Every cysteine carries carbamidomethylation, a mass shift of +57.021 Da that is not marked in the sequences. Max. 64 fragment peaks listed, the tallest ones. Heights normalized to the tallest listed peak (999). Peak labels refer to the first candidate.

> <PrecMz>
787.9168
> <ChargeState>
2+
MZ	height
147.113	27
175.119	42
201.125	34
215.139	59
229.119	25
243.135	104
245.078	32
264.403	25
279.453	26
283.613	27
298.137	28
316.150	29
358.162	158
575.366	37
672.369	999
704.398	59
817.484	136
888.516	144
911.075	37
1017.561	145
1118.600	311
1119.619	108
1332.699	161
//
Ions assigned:
- 175.119: y1 +R
- 704.398: y6
- 817.484: y7 +L
- 888.516: y8 +A
- 1017.561: y9 +E
- 1118.600: y10 +T
- 1332.699: y12 +DV
- 243.135: b2 +LE
- 358.162: b3 +D
- 215.139: a2
- 201.125: internal VT
- 245.078: internal ED
- 316.150: internal DVT
Proposed peptide: LEDVTEALESLVTR (confidence 0.99)
Molecular formula: C67H115N17O26; Calculated monoisotopic mass: 1573.8199 Da; Mass error: -0.6 ppm; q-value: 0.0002; Species: Trichoplusia ni

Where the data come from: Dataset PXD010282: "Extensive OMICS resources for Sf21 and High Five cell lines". Organisms in this study: Spodoptera frugiperda and Trichoplusia ni. Digested with trypsin. Charge deconvolution was applied to those fragments whose charge was readable.